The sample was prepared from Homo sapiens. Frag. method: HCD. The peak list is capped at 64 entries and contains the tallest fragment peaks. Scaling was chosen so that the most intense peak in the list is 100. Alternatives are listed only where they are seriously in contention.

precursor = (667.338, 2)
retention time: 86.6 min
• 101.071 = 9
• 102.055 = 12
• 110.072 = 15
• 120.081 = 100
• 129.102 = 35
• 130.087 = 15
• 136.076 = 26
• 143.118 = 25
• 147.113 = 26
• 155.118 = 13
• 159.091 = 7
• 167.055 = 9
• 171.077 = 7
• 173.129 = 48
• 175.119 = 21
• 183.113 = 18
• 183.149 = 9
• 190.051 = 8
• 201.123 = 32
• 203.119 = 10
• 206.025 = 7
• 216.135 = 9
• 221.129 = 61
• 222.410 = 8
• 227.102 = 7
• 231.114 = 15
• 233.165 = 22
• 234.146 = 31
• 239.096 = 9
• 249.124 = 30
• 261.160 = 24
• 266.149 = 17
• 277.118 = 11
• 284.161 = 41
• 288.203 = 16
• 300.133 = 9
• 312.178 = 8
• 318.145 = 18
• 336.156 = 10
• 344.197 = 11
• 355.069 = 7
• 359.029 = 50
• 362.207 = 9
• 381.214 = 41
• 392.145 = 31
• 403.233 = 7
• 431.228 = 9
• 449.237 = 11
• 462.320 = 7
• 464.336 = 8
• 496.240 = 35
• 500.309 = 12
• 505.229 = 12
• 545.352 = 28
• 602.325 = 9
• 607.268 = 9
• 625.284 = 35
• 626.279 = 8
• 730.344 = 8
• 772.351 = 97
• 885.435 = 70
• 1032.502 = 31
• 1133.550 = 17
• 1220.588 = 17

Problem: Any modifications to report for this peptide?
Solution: No, there is none to report.

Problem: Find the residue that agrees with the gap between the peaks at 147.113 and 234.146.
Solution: The spacing comes out at 87.033. That corresponds to serine (S), residue mass 87.032.

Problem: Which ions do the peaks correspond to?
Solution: y1 147.113; y2 234.146; y3 381.214; y4 496.240; y5 625.284; y6 772.351; y7 885.435; y8 1032.502; y9 1133.550; y10 1220.588; b2 201.123; b4 449.237; y1-H2O 129.102; y1-NH3 130.087; y2-H2O 216.135; y5-H2O 607.268; b2-H2O 183.113; b3-H2O 284.161; b4-H2O 431.228; a2 173.129; internal TF-CO 221.129; internal TF-H2O 231.114; internal FL-CO 233.165; internal TF 249.124; internal FL 261.160; internal FE 277.118; internal STF-H2O 318.145; internal STF 336.156; internal TFL-H2O 344.197; internal TFL 362.207; internal FED 392.145; internal LFED 505.229; imm. E 102.055; imm. F 120.081

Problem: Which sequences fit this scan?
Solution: LSTFLFEDFSK, confident

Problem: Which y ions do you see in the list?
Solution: y1, y2, y3, y4, y5, y6, y7, y8, y9 and y10.

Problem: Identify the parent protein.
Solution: Sigma intracellular receptor 2 (TMEM97, Q5BJF2), residues 115 to 125.

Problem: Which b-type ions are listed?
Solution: b2 and b4.

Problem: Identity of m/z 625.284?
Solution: You are looking at y5 at m/z 625.284, which corresponds to the last 5 residues (EDFSK), charge 1+.